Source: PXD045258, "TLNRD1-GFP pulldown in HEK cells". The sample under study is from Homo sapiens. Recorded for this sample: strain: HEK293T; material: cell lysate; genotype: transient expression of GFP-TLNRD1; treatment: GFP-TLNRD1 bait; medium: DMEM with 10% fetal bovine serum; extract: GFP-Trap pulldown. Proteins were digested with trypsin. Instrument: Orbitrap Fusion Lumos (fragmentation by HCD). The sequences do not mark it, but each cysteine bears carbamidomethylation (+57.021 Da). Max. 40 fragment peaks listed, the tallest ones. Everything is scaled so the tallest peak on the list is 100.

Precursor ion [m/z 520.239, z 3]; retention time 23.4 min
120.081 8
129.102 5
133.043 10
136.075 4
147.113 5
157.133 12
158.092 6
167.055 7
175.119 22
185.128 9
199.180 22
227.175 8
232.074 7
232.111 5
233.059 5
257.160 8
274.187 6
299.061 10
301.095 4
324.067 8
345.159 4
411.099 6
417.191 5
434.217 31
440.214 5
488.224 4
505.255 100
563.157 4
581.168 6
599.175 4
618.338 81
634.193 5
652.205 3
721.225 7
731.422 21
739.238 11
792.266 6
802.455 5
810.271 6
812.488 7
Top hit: CM(+31.99)STSASALLACVR
How sure: 90%
Modifications: dioxidation on M2
Calculated mass: 1557.6949 Da
Intensity explained: 82%
Cleavages seen: 10 of 13
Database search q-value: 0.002
Stretches of unproven order: C1-M2, T4-S5, A6-S7
What each peak is: [(133.043, "a1"), (157.133, "int(AL-CO)"), (158.092, "y1-NH3"), (175.119, "y1"), (185.128, "int(AL)"), (199.180, "int(LL-CO)"), (227.175, "int(LL)"), (232.074, "int(AC)"), (257.160, "y2-NH3"), (274.187, "y2"), (324.067, "b2"), (345.159, "int(LAC)"), (411.099, "b3"), (417.191, "y3-NH3"), (434.217, "y3"), (488.224, "y4-NH3"), (505.255, "y4"), (581.168, "b5-H2O"), (599.175, "b5"), (618.338, "y5"), (652.205, "b6-H2O"), (731.422, "y6"), (739.238, "b7-H2O"), (802.455, "y7"), (810.271, "b8-H2O")]